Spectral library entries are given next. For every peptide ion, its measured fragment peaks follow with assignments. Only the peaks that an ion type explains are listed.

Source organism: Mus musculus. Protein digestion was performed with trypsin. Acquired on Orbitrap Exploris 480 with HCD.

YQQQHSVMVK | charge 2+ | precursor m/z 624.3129
<peaks>
> 110.0712|53 = immonium H
> 129.1021|100 = y1-H2O+
> 130.0862|29 = y1-NH3+
> 136.0755|85 = immonium Y
> 147.1125|48 = y1+
> 246.1805|13 = y2+
> 292.1287|27 = b2+
> 534.2695|12 = y9-NH3++
> 615.3074|22 = precursor-H2O++
> 700.3798|18 = y6+
> 871.3989|11 = b7+
> 956.4893|14 = y8+
> 1002.4482|15 = b8+
</peaks>
Confidence in the match: 99%